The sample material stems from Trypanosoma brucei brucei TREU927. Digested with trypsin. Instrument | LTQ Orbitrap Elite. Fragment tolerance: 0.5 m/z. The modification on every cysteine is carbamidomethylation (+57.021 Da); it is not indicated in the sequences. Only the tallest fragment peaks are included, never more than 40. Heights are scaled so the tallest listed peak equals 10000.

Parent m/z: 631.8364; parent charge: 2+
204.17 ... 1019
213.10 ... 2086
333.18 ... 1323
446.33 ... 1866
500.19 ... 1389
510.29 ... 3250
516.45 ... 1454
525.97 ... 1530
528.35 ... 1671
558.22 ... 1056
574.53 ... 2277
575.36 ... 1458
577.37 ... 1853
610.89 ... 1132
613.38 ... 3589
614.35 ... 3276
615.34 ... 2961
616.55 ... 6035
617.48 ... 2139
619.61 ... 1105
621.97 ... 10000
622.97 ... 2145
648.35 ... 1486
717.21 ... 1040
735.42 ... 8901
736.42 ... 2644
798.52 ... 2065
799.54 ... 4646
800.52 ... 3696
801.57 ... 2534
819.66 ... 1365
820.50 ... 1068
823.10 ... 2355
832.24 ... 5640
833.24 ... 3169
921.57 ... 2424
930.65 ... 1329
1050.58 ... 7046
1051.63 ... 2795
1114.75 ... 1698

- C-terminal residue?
  That is lysine (K).

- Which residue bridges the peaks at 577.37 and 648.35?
  It works out to 70.98, which fits alanine (A) (residue mass 71.04).

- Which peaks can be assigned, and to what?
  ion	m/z
y2	204.17
b2	213.10
y3	333.18
y4	446.33
b5-H2O	510.29
y10^2	525.97
b5	528.35
y5	577.37
y6	648.35
y7	735.42
y7 M+1	736.42
b8-H2O	799.54
y9	921.57
b9	930.65
y10	1050.58
y10 M+1	1051.63

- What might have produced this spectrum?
  LVESVSAMLEGK
Confidence in the match: 99%

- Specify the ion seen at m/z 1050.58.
  The peak at m/z 1050.58 is the ion y10, which here means the last 10 residues (ESVSAMLEGK), charge 1+.